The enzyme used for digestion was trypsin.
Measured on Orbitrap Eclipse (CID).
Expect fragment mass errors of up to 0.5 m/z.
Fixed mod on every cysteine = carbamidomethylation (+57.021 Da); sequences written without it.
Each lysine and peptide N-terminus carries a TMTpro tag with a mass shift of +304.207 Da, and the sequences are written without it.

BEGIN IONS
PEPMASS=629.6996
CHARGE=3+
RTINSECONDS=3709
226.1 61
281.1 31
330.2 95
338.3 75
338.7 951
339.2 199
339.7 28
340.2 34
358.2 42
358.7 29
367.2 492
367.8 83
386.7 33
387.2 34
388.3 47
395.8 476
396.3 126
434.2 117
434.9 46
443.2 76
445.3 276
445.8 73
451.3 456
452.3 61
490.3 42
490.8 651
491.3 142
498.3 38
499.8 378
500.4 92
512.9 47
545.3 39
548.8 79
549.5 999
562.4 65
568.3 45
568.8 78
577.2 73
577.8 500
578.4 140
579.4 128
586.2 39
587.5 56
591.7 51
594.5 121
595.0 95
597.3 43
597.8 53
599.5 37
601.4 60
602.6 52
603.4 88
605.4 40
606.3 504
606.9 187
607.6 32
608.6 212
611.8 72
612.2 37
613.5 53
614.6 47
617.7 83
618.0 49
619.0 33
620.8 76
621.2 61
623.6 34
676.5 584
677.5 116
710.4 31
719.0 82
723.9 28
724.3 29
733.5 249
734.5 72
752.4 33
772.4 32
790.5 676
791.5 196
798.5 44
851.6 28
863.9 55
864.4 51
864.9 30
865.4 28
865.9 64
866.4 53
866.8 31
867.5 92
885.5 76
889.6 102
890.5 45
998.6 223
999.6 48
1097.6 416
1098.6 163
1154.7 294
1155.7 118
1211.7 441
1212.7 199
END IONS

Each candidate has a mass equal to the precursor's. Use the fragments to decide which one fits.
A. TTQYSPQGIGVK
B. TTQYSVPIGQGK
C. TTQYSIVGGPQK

Candidate C: TTQYSIVGGPQK.

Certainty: 99%
Assigned peaks:
y3²⁺: 338.7
y4²⁺: 367.2
y5²⁺: 395.8
y6²⁺: 445.3
y1: 451.3
y1+i: 452.3
b6-H2O²⁺: 490.8
b6²⁺: 499.8
b7²⁺: 549.5
y2-NH3: 562.4
b8²⁺: 577.8
y2: 579.4
b9²⁺: 606.3
y3: 676.5
y3+i: 677.5
b11²⁺: 719.0
y4: 733.5
y4+i: 734.5
y5: 790.5
y5+i: 791.5
b4: 798.5
b5-H2O: 867.5
b5: 885.5
y6: 889.6
y6+i: 890.5
b6: 998.6
b6+i: 999.6
b7: 1097.6
b7+i: 1098.6
b8: 1154.7
b8+i: 1155.7
b9: 1211.7
b9+i: 1212.7